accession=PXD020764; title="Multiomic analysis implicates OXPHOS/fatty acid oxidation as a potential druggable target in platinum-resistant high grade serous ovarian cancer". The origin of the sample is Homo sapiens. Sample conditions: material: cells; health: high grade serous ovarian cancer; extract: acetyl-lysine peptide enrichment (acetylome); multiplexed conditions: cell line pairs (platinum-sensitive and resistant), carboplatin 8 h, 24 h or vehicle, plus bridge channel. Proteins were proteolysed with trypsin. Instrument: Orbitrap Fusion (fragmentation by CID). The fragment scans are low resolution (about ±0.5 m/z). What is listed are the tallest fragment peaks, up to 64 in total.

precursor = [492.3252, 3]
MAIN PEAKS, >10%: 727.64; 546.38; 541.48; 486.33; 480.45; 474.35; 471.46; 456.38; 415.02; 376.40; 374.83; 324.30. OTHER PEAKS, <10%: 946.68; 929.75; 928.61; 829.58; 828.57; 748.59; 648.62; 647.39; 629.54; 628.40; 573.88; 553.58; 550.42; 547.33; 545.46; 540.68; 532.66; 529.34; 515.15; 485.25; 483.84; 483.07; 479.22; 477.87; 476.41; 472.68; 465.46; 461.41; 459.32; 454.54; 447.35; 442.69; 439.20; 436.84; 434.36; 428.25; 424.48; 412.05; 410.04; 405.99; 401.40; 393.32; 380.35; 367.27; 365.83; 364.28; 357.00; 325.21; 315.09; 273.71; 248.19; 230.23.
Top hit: [+229.1629]-VVTVVTTK[+42.0106]K[+229.1629]
Certainty: 99%
Next best: none
Mods: a TMT 6/10/11-plex tag on the N-terminus, acetylation on K8 and a TMT 6/10/11-plex tag on K9; Calculated mass: 1473.9536 Da; Precursor mass error: +0.1 ppm; Share of listed intensity explained: 59%; Backbone bonds with an ion: 7 of 8; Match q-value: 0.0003; Protein: Probable ATP-dependent RNA helicase DDX46 (DDX46, Q7L014); Residues: 264-272; Taxon: Homo sapiens; Neutral mass: 1473.954 Da
Explained peaks: 374.83 -> y4++; 541.48 -> b8-H2O++; 376.40 -> y1; 456.38 -> b7-H2O++; 486.33 -> prec-H2O+++; 727.64 -> b5; 415.02 -> b6++; 546.38 -> y2; 324.30 -> y3++; 628.40 -> b4; 647.39 -> y3; 828.57 -> b6; 748.59 -> y4; 364.28 -> b5++; 550.42 -> b8++; 405.99 -> b6-H2O++; 424.48 -> y5++; 273.71 -> y2++; 547.33 -> y2 isotope; 928.61 -> y6-H2O; 428.25 -> b2; 573.88 -> y8++; 829.58 -> b6 isotope; 629.54 -> b4 isotope